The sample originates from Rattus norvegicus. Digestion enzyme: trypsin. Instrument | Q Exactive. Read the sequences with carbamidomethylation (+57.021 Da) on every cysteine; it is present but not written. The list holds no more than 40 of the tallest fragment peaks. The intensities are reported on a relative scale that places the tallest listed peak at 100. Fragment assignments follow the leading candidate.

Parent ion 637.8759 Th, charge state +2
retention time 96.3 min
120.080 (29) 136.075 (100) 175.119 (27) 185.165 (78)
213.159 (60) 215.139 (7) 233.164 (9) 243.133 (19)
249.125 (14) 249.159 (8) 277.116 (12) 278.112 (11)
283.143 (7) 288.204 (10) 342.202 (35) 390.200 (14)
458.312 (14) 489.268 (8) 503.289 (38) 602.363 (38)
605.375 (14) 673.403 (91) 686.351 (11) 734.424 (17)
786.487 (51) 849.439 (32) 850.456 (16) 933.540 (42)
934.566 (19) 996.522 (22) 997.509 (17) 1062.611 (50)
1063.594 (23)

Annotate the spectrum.
175.119 [y1 +R]; 288.204 [y2 +L]; 503.289 [y4 +SQ]; 786.487 [y7 +IAV]; 933.540 [y8 +F]; 1062.611 [y9 +E]; 213.159 [b2 +VL]; 342.202 [b3 +E]; 489.268 [b4 +F]; 602.363 [b5 +I]; 673.403 [b6 +A]; 185.165 [a2]; 215.139 [internal LE-CO]; 243.133 [internal LE]; 249.125 [internal EF-CO]; 277.116 [internal EF]; 390.200 [internal LEF]; 120.080 [imm(F)]

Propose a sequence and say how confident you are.
VLEFIAVSQLR
Estimated probability: 0.99
Likely co-fragmented peptide: GGYFDEFGIIR, 2+, precursor 637.31. Ions: 278.112 [b3]; 458.312 [y4]; 605.375 [y5]; 734.424 [y6]